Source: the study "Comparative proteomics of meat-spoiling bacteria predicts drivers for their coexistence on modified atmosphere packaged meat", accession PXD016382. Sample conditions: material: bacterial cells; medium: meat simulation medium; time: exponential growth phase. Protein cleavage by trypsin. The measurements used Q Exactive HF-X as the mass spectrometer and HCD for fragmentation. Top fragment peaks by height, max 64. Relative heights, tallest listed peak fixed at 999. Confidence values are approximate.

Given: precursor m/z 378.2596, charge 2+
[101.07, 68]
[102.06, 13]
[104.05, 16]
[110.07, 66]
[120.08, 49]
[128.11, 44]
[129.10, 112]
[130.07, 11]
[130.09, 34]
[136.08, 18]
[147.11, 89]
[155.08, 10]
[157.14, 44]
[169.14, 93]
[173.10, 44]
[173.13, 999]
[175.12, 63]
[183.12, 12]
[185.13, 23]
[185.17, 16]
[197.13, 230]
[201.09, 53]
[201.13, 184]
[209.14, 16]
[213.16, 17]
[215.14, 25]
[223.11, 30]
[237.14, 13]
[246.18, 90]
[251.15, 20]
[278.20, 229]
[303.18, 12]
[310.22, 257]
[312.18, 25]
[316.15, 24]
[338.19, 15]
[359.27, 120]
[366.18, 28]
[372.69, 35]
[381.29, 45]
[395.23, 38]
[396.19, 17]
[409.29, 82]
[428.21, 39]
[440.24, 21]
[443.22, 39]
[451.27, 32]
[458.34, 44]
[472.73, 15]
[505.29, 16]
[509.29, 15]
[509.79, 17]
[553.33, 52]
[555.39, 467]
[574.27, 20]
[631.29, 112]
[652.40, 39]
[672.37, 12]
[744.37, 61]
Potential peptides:
  TVPVIVK	confident
Modified residues: none | Formula: C36H66N8O9
Identified fragments:
- y1-H2O, 129.10
- y1-NH3, 130.09
- y1, 147.11
- internal VP-CO, 169.14
- a2, 173.13
- b2-H2O, 183.12
- internal VI-CO, 185.17
- internal VP, 197.13
- b2, 201.13
- internal VI, 213.16
- y2, 246.18
- y5++, 278.20
- internal PVI, 310.22
- y3, 359.27
- internal VPVI, 409.29
- y4, 458.34
- y5, 555.39